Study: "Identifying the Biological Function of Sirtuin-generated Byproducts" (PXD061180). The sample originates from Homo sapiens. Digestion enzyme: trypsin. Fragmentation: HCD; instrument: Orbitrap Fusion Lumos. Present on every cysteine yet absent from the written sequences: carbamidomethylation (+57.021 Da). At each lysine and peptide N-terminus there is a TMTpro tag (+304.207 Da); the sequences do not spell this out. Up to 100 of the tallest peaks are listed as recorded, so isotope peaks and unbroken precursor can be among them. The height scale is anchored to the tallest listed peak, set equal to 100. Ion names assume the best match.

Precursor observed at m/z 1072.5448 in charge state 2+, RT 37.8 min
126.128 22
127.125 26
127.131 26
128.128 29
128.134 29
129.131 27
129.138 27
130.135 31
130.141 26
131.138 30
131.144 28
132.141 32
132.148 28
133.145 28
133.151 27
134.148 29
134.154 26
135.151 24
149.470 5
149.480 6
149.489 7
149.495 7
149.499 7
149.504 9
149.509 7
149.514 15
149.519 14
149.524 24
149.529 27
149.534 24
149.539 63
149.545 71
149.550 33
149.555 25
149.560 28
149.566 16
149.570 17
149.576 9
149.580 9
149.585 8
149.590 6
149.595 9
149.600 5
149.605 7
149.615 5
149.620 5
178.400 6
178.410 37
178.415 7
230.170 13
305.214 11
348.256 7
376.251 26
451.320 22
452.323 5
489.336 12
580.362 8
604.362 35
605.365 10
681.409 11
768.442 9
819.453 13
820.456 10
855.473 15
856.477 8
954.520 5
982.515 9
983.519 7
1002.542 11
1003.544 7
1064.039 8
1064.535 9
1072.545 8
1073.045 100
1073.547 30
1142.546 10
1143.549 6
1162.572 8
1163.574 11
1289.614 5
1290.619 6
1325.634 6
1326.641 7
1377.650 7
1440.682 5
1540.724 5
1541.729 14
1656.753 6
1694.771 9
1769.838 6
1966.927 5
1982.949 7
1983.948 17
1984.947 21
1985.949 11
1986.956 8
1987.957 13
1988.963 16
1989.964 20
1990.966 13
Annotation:
m/z 451.320: y1 +K
m/z 580.362: y2 +E
m/z 681.409: y3 +T
m/z 768.442: y4 +S
m/z 855.473: y5 +S
m/z 1002.542: y6 +F
m/z 1162.572: y7 +C
m/z 1325.634: y8 +Y
m/z 1540.724: y10 +TN
m/z 376.251: b1 +A
m/z 489.336: b2 +L
m/z 604.362: b3 +D
m/z 819.453: b5 +TN
m/z 982.515: b6 +Y
m/z 1142.546: b7 +C
m/z 1289.614: b8 +F
m/z 348.256: a1
m/z 954.520: a6
m/z 1064.039: prec-NH3++
m/z 1072.545: prec++
m/z 305.214: whole tag
m/z 126.128: reporter
m/z 127.125: reporter
m/z 127.131: reporter
m/z 128.128: reporter
m/z 128.134: reporter
m/z 129.131: reporter
m/z 129.138: reporter
m/z 130.135: reporter
m/z 130.141: reporter
m/z 131.138: reporter
m/z 131.144: reporter
m/z 132.141: reporter
m/z 132.148: reporter
m/z 133.145: reporter
m/z 133.151: reporter
m/z 134.148: reporter
m/z 134.154: reporter
m/z 135.151: reporter
m/z 452.323: y1 M+1
m/z 605.365: b3 M+1
m/z 820.456: b5 M+1
m/z 856.477: y5 M+1
m/z 983.519: b6 M+1
m/z 1003.544: y6 M+1
m/z 1064.535: prec-NH3++ M+1
m/z 1143.549: b7 M+1
m/z 1163.574: y7 M+1
m/z 1290.619: b8 M+1
m/z 1326.641: y8 M+1
Top hit: ALDTNYCFSSTEK
Posterior probability: 99%
Formula: C81[13C]14H148N18[15N]4O31S
Monoisotopic mass: 2143.0753 Da
Error: -0.1 ppm
Explained intensity: 50%
Neutral mass: 2143.075 Da